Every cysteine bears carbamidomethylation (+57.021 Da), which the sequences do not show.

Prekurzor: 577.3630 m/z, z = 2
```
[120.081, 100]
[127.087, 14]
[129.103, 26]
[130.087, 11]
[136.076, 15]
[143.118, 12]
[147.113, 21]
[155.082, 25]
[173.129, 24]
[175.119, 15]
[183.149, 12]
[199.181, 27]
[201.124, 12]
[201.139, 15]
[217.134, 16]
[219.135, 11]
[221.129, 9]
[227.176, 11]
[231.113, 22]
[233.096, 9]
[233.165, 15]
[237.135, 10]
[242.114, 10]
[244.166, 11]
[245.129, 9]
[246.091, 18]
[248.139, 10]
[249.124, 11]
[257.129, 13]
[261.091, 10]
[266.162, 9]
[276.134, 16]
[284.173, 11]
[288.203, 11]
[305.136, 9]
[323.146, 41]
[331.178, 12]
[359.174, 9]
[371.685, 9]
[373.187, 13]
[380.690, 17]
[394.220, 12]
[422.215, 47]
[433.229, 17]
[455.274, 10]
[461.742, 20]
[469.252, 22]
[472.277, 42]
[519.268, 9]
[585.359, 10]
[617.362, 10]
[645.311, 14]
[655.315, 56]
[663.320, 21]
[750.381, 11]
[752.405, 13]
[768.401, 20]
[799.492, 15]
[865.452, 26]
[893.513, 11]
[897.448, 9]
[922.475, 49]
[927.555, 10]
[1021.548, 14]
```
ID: LLQTLLPVEK
Est. probability: 0.90
Also possible: nothing close
Modified residues: none
Elemental formula: C54H96N12O15
Explained intensity: 16%
Bonds covered: 5 of 9
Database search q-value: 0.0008
Protein match: Rotatin (RTTN, Q86VV8)
Residues: 483-492
Taxon: Homo sapiens
Observed mass: 1152.711 Da
Interpreted peaks: {"472.28": "y4", "199.18": "a2", "129.10": "y1-H2O", "147.11": "y1", "799.49": "y7", "130.09": "y1-NH3", "227.18": "b2", "455.27": "y8-H2O^2", "927.56": "y8", "585.36": "y5"}

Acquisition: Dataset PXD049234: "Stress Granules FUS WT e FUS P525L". Sample source (organism): Homo sapiens. Recorded for this sample: material: stress granule immunoprecipitate; genotype: FUS P525L; treatment: anti-GFP pull-down (GFP-G3BP1); stress: sodium arsenite 0.5 mM. Protease: trypsin. MS instrument: Orbitrap Exploris 480 | fragmentation: HCD.